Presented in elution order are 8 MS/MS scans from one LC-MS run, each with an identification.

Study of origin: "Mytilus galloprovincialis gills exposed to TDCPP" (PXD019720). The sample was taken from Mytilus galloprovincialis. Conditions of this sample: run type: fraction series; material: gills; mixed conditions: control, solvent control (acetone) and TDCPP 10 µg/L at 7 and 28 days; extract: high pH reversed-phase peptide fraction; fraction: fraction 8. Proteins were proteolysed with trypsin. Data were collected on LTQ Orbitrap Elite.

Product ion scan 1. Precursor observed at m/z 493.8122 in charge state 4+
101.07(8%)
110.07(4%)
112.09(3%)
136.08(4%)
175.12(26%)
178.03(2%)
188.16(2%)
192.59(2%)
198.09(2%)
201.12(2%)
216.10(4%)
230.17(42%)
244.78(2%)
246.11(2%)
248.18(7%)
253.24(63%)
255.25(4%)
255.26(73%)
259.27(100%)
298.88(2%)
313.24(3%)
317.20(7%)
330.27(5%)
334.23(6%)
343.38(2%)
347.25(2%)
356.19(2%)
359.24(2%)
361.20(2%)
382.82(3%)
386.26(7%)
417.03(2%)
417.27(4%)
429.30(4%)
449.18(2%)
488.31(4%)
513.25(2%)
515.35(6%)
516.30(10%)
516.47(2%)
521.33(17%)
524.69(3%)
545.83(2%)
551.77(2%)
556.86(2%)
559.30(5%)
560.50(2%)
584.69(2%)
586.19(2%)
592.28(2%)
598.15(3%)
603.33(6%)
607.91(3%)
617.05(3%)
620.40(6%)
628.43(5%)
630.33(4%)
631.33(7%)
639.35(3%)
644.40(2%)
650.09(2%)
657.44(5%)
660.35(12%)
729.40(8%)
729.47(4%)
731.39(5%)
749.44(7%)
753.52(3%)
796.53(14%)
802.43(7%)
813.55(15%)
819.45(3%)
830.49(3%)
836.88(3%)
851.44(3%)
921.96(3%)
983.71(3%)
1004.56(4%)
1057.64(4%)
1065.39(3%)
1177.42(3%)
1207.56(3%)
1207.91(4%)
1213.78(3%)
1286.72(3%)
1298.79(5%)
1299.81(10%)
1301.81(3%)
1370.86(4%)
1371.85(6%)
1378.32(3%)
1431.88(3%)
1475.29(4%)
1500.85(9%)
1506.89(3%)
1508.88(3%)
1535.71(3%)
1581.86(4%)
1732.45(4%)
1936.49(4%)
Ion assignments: 230.17 is cleaved tag; 175.12 is y1; 813.55 is y5; 796.53 is y5-NH3; 660.35 is b5; 516.30 is b3; 101.07 is immonium Q; 317.20 is b1; 802.43 is b7; 603.33 is b4; 515.35 is y2-NH3; 628.43 is y3-NH3; 731.39 is b6; 417.27 is a2; 488.31 is a3; 112.09 is immonium R-NH3
Sequence: [TMT6plex]-SQASGAAK[TMT6plex]PAIK[TMT6plex]R
Assignment confidence: 0.99
Modified residues: a TMT 6/10/11-plex tag on the N-terminus, a TMT 6/10/11-plex tag on K8 and a TMT 6/10/11-plex tag on K12
Elemental formula: C78[13C]12H157N22[15N]3O23
Monoisotopic mass: 1971.2198 Da
Cleavages seen: 8 of 12
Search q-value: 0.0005
Order not fixed by the main ion series: Q2-A3, P9-K12

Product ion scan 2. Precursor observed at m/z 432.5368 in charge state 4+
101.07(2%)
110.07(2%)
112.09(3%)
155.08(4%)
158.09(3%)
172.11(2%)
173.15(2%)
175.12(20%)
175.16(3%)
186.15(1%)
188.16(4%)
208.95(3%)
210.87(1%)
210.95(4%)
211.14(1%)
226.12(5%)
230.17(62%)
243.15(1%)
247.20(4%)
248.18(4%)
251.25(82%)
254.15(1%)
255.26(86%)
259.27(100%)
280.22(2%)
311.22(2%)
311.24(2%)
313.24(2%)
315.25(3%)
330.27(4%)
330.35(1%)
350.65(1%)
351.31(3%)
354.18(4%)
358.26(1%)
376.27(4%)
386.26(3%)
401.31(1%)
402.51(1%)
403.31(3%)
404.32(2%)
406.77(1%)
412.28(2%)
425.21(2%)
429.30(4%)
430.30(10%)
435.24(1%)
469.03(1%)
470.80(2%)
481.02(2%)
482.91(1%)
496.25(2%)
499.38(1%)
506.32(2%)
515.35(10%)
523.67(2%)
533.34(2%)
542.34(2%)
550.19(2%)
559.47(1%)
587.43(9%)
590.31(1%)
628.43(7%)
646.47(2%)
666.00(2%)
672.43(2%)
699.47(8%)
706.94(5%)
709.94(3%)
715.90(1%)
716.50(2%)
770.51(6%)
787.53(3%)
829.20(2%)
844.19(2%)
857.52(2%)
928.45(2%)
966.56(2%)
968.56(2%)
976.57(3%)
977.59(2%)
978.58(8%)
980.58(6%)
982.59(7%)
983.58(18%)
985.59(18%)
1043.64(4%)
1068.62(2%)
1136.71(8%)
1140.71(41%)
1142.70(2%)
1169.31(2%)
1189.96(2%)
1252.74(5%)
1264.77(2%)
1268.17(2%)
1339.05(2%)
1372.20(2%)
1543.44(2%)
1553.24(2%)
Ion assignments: 230.17 is cleaved tag; 1140.71 is y9; 175.12 is y1; 515.35 is y2-NH3; 587.43 is b1; 699.47 is y4-NH3; 628.43 is y3-NH3; 770.51 is y5-NH3; 1043.64 is y8; 787.53 is y5; 158.09 is y1-NH3; 112.09 is immonium R-NH3; 506.32 is b6++; 101.07 is immonium Q; 470.80 is b5++; 716.50 is y4; 406.77 is b4++
Sequence: [TMT6plex]-K[TMT6plex]PGAQAALK[TMT6plex]R
Assignment confidence: 0.99
Modified residues: a TMT 6/10/11-plex tag on the N-terminus, a TMT 6/10/11-plex tag on K1 and a TMT 6/10/11-plex tag on K9
Elemental formula: C69[13C]12H142N19[15N]3O18
Monoisotopic mass: 1726.1186 Da
Cleavages seen: 6 of 9
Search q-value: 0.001
Order not fixed by the main ion series: G3-A4, A7-K9

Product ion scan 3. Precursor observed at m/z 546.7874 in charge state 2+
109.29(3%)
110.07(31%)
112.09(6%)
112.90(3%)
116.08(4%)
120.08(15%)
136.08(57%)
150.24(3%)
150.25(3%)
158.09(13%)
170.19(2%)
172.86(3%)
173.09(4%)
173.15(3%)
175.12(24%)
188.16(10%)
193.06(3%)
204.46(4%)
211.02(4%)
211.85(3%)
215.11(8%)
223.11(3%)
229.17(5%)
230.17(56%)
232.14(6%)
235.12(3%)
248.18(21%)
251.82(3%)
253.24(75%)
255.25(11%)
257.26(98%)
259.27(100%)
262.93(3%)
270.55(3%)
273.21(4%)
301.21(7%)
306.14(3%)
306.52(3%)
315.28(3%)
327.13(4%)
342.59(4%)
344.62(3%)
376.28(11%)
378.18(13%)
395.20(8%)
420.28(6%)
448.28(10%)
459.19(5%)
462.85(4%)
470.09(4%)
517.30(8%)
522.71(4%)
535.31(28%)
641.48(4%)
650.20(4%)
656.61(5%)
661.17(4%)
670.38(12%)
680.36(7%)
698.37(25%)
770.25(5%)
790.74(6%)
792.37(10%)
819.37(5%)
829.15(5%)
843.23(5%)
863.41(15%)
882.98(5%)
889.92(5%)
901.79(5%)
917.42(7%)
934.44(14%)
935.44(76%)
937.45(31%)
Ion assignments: 136.08 is immonium Y; 230.17 is cleaved tag; 535.31 is b3; 698.37 is b4; 175.12 is y1; 120.08 is immonium F; 378.18 is y3-NH3; 158.09 is y1-NH3; 670.38 is a4; 448.28 is b2; 792.37 is y6; 517.30 is b3-H2O; 215.11 is y2-NH3; 395.20 is y3; 680.36 is b4-H2O; 301.21 is b1; 112.09 is immonium R-NH3; 232.14 is y2; 420.28 is a2; 273.21 is a1
Sequence: [TMT6plex]-AFSYYGR
Assignment confidence: 0.99
Modified residues: a TMT 6/10/11-plex tag on the N-terminus
Elemental formula: C49[13C]4H74N11[15N]O13
Monoisotopic mass: 1091.5603 Da
Cleavages seen: 6 of 6
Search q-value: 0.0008
Order not fixed by the main ion series: none

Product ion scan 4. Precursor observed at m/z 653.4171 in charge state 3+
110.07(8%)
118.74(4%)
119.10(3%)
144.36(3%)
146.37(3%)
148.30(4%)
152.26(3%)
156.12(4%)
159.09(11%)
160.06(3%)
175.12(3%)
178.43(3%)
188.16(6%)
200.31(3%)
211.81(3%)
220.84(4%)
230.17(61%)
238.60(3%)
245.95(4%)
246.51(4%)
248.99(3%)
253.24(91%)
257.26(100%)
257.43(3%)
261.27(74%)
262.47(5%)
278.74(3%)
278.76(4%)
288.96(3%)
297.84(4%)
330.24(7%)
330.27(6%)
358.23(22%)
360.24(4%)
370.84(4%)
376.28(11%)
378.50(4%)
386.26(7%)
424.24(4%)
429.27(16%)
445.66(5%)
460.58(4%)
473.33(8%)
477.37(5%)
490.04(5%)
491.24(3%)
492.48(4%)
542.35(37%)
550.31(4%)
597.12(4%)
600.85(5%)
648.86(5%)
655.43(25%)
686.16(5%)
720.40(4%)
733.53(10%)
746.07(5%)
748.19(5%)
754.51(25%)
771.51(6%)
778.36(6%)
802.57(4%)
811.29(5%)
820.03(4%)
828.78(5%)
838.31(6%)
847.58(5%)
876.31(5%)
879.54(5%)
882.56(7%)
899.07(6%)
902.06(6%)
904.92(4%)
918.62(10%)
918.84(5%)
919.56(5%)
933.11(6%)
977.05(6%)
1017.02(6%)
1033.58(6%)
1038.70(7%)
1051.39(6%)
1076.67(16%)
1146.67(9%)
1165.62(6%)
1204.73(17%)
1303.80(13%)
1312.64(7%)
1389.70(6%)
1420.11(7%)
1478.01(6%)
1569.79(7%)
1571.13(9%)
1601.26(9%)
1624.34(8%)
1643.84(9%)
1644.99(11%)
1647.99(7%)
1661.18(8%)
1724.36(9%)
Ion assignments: 230.17 is cleaved tag; 542.35 is b3; 655.43 is b4; 754.51 is b5; 358.23 is b1; 1204.73 is y7; 429.27 is b2; 1076.67 is y6; 1303.80 is y8; 376.28 is y1; 733.53 is y2; 918.62 is y4; 882.56 is b6; 330.24 is a1; 847.58 is y3
Sequence: [TMT6plex]-QALIVQSAANK[TMT6plex]K[TMT6plex]
Assignment confidence: 0.99
Modified residues: a TMT 6/10/11-plex tag on the N-terminus, a TMT 6/10/11-plex tag on K11 and a TMT 6/10/11-plex tag on K12
Elemental formula: C79[13C]12H159N20[15N]3O23
Monoisotopic mass: 1957.2293 Da
Cleavages seen: 10 of 11
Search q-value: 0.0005
Order not fixed by the main ion series: S7-A8

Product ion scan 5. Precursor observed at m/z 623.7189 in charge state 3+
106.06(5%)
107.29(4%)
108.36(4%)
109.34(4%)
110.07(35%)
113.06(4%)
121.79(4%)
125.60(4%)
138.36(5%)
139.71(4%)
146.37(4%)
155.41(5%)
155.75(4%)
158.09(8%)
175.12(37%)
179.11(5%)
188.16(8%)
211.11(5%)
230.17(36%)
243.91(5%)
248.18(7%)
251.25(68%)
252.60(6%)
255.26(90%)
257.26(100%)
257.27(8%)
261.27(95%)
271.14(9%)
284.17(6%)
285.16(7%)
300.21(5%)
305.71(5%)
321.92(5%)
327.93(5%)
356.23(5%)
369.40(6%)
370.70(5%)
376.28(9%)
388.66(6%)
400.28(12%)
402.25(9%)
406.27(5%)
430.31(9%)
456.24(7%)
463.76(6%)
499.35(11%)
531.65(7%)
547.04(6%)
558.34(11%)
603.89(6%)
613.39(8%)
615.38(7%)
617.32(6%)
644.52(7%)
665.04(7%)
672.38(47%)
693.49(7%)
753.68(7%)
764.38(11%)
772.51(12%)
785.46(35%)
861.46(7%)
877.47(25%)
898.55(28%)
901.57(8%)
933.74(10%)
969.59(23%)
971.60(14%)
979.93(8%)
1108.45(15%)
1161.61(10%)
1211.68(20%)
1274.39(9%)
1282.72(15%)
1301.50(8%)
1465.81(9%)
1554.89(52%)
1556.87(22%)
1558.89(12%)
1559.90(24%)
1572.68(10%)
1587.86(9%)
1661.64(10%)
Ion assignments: 672.38 is y7; 175.12 is y1; 230.17 is cleaved tag; 785.46 is y8; 898.55 is y9; 969.59 is y10; 1211.68 is y12; 1282.72 is y13; 971.60 is b5; 772.51 is b3; 558.34 is y6; 271.14 is NGV internal; 402.25 is y4; 158.09 is y1-NH3; 285.16 is ING internal
Sequence: [TMT6plex]-K[TMT6plex]ANQALINGVAGVR
Assignment confidence: 0.99
Modified residues: a TMT 6/10/11-plex tag on the N-terminus and a TMT 6/10/11-plex tag on K1
Elemental formula: C76[13C]8H147N23[15N]2O22
Monoisotopic mass: 1868.1362 Da
Cleavages seen: 10 of 13
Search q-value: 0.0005
Order not fixed by the main ion series: G9-V10, A11-V13

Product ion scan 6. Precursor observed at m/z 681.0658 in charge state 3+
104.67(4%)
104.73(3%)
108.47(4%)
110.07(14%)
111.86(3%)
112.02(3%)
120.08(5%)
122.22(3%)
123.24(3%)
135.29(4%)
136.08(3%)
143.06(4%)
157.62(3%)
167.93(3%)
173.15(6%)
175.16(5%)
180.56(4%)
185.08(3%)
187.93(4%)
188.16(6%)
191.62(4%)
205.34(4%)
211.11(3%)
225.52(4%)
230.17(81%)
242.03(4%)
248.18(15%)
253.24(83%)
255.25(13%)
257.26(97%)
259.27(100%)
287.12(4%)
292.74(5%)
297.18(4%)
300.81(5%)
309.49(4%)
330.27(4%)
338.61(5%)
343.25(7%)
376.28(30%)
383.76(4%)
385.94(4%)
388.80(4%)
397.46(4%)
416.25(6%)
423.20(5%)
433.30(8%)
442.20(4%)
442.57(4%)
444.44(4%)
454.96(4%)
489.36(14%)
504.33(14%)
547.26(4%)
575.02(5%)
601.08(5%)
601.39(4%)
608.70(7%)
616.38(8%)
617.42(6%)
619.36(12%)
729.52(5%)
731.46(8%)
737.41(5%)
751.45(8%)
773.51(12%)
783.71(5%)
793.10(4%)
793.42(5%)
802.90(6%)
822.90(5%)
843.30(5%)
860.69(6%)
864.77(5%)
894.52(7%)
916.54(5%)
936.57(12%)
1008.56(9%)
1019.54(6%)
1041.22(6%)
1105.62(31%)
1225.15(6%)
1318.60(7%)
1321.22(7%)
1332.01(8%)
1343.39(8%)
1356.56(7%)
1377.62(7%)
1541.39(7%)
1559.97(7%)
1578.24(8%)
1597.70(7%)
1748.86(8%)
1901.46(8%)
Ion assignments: 230.17 is cleaved tag; 1105.62 is y7; 376.28 is y1; 489.36 is y2; 936.57 is b3; 773.51 is b2; 1008.56 is y6; 731.46 is y4; 894.52 is y5; 416.25 is b1; 617.42 is y3; 136.08 is immonium Y
Sequence: [TMT6plex]-WK[TMT6plex]YPNYNQLK[TMT6plex]
Assignment confidence: 0.90
Modified residues: a TMT 6/10/11-plex tag on the N-terminus, a TMT 6/10/11-plex tag on K2 and a TMT 6/10/11-plex tag on K10
Elemental formula: C89[13C]12H152N19[15N]3O22
Monoisotopic mass: 2040.1765 Da
Cleavages seen: 9 of 9
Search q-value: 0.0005
Order not fixed by the main ion series: none

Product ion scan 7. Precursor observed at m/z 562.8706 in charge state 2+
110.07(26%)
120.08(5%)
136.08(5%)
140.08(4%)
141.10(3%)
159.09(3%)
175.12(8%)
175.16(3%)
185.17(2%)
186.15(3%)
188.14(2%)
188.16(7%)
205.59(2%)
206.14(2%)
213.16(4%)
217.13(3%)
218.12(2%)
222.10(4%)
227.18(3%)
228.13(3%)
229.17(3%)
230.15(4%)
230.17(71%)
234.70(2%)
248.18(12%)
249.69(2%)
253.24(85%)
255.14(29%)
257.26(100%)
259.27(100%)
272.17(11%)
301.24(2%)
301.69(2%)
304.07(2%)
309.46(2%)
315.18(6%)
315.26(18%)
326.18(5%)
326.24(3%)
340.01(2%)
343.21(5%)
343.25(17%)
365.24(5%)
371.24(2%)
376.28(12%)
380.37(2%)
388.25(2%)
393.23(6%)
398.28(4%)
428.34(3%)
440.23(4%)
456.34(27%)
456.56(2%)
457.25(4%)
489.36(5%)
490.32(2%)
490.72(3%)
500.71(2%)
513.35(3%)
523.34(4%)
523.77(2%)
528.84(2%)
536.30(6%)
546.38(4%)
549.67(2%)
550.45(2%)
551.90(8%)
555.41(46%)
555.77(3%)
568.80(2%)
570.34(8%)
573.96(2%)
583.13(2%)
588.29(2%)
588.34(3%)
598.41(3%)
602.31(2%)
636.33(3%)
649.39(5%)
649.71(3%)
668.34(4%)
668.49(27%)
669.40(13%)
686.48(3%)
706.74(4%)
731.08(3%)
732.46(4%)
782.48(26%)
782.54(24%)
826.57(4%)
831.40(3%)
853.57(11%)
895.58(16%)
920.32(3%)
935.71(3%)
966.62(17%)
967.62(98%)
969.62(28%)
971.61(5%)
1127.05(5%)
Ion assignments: 230.17 is cleaved tag; 555.41 is b3; 255.14 is y2-NH3; 668.49 is b4; 456.34 is b2; 315.26 is a1; 343.25 is b1; 669.40 is y6; 853.57 is b6; 272.17 is y2; 570.34 is y5; 175.12 is y1; 326.18 is y3-NH3; 343.21 is y3; 457.25 is y4; 440.23 is y4-NH3; 326.24 is LVI internal; 428.34 is a2
Sequence: [TMT6plex]-LLVINAPR
Assignment confidence: 0.99
Modified residues: a TMT 6/10/11-plex tag on the N-terminus
Elemental formula: C49[13C]4H94N13[15N]O12
Monoisotopic mass: 1123.7280 Da
Cleavages seen: 7 of 7
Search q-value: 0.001
Order not fixed by the main ion series: none

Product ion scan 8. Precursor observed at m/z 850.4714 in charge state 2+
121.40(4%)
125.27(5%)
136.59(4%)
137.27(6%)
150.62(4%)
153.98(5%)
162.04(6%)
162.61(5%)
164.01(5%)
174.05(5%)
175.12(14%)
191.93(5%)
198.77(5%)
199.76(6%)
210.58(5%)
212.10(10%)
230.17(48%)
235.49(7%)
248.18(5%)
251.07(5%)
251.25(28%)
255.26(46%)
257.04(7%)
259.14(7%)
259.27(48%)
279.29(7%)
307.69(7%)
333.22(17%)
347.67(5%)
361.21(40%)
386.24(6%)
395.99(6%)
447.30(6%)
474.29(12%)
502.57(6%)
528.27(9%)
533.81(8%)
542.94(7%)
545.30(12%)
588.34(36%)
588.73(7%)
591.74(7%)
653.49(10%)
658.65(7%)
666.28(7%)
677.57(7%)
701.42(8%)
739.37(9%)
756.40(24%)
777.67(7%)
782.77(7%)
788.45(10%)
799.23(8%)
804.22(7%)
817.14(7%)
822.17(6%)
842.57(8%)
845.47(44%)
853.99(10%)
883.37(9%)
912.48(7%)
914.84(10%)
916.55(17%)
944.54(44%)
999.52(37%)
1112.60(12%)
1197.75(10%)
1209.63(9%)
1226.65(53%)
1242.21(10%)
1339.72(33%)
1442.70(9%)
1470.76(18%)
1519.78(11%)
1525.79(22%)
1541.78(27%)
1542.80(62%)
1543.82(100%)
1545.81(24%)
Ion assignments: 1226.65 is y12; 230.17 is cleaved tag; 944.54 is b7; 845.47 is b6; 361.21 is b1; 999.52 is y10; 588.34 is b3; 1339.72 is y13; 756.40 is y7; 916.55 is a7; 333.22 is a1; 175.12 is y1; 1112.60 is y11; 545.30 is y5; 474.29 is b2; 788.45 is b5; 739.37 is y7-NH3; 528.27 is y5-NH3; 701.42 is b4; 912.48 is y9; 259.14 is y2-NH3
Sequence: [TMT6plex]-MINISGVPNPTATR
Assignment confidence: 0.99
Modified residues: a TMT 6/10/11-plex tag on the N-terminus
Elemental formula: C70[13C]4H127N20[15N]O22S
Monoisotopic mass: 1698.9290 Da
Cleavages seen: 9 of 13
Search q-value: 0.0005
Order not fixed by the main ion series: P8-N9, P10-T13